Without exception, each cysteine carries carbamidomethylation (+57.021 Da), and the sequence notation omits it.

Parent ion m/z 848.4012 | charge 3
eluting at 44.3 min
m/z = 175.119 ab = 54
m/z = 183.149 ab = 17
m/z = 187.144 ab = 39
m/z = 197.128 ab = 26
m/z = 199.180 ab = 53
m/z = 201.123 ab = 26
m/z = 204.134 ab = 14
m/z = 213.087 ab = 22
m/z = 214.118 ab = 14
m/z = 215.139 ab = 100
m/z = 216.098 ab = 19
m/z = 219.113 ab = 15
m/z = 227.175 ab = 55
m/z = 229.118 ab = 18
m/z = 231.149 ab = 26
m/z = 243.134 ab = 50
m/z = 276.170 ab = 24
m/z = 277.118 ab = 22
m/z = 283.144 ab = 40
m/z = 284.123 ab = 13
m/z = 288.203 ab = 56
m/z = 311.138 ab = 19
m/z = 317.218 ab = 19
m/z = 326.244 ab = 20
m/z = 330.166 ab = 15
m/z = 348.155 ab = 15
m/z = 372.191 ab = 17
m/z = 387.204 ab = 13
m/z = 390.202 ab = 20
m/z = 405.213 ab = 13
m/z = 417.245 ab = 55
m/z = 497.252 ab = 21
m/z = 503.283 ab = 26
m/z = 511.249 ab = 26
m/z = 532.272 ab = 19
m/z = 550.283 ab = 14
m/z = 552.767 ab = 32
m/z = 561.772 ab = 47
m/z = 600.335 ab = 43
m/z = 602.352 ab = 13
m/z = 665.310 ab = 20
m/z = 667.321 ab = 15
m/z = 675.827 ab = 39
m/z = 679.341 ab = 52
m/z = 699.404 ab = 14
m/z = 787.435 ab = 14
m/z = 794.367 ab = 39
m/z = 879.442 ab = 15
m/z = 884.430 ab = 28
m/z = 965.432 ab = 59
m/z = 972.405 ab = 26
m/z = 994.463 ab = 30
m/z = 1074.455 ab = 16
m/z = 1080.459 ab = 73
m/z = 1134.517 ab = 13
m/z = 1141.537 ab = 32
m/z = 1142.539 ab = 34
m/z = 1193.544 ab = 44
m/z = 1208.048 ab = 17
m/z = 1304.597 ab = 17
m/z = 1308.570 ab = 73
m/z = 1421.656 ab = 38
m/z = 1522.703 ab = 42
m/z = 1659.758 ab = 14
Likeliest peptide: KFEAFNFHTIDIN[Deamidated]GNDFDEIR - 0.98
Modifications: deamidation on N13
Share of listed intensity explained: 63%
Backbone bonds with an ion: 16 of 20
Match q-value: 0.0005
Organism: Roseburia intestinalis
Neutral mass: 2542.182 Da
Order not shown by the fragments: A4-F7, G14-N15
Annotation:
m/z = 175.119 ab = 54 assignment = y1
m/z = 183.149 ab = 17 assignment = n/a
m/z = 187.144 ab = 39 assignment = internal-TI-CO
m/z = 197.128 ab = 26 assignment = internal-TI-H2O
m/z = 199.180 ab = 53 assignment = n/a
m/z = 201.123 ab = 26 assignment = internal-ID-CO
m/z = 204.134 ab = 14 assignment = n/a
m/z = 213.087 ab = 22 assignment = n/a
m/z = 214.118 ab = 14 assignment = n/a
m/z = 215.139 ab = 100 assignment = internal-TI
m/z = 216.098 ab = 19 assignment = n/a
m/z = 219.113 ab = 15 assignment = internal-AF
m/z = 227.175 ab = 55 assignment = n/a
m/z = 229.118 ab = 18 assignment = internal-ID
m/z = 231.149 ab = 26 assignment = n/a
m/z = 243.134 ab = 50 assignment = internal-EI
m/z = 276.170 ab = 24 assignment = b2
m/z = 277.118 ab = 22 assignment = internal-FE
m/z = 283.144 ab = 40 assignment = n/a
m/z = 284.123 ab = 13 assignment = n/a
m/z = 288.203 ab = 56 assignment = y2
m/z = 311.138 ab = 19 assignment = n/a
m/z = 317.218 ab = 19 assignment = n/a
m/z = 326.244 ab = 20 assignment = n/a
m/z = 330.166 ab = 15 assignment = internal-TID
m/z = 348.155 ab = 15 assignment = internal-FEA
m/z = 372.191 ab = 17 assignment = n/a
m/z = 387.204 ab = 13 assignment = b3-H2O
m/z = 390.202 ab = 20 assignment = n/a
m/z = 405.213 ab = 13 assignment = b3
m/z = 417.245 ab = 55 assignment = y3
m/z = 497.252 ab = 21 assignment = n/a
m/z = 503.283 ab = 26 assignment = n/a
m/z = 511.249 ab = 26 assignment = b8^2
m/z = 532.272 ab = 19 assignment = y4
m/z = 550.283 ab = 14 assignment = n/a
m/z = 552.767 ab = 32 assignment = b9-H2O^2
m/z = 561.772 ab = 47 assignment = b9^2
m/z = 600.335 ab = 43 assignment = n/a
m/z = 602.352 ab = 13 assignment = n/a
m/z = 665.310 ab = 20 assignment = n/a
m/z = 667.321 ab = 15 assignment = b11-NH3^2
m/z = 675.827 ab = 39 assignment = b11^2
m/z = 679.341 ab = 52 assignment = y5
m/z = 699.404 ab = 14 assignment = n/a
m/z = 787.435 ab = 14 assignment = n/a
m/z = 794.367 ab = 39 assignment = y6
m/z = 879.442 ab = 15 assignment = n/a
m/z = 884.430 ab = 28 assignment = b7
m/z = 965.432 ab = 59 assignment = y8
m/z = 972.405 ab = 26 assignment = n/a
m/z = 994.463 ab = 30 assignment = n/a
m/z = 1074.455 ab = 16 assignment = n/a
m/z = 1080.459 ab = 73 assignment = y9
m/z = 1134.517 ab = 13 assignment = y19^2
m/z = 1141.537 ab = 32 assignment = n/a
m/z = 1142.539 ab = 34 assignment = n/a
m/z = 1193.544 ab = 44 assignment = y10
m/z = 1208.048 ab = 17 assignment = y20^2
m/z = 1304.597 ab = 17 assignment = n/a
m/z = 1308.570 ab = 73 assignment = y11
m/z = 1421.656 ab = 38 assignment = y12
m/z = 1522.703 ab = 42 assignment = y13
m/z = 1659.758 ab = 14 assignment = y14

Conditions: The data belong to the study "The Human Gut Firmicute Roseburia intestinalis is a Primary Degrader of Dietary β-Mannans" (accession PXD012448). The sample analysed here came from Roseburia intestinalis L1-82. Sample details: strain: L1-82; genome: PRJNA30005; medium: YCFA with 0.5% glucose; time: mid-exponential phase. Digestion protease: trypsin. The instrument was Q Exactive, and the fragmentation method was HCD.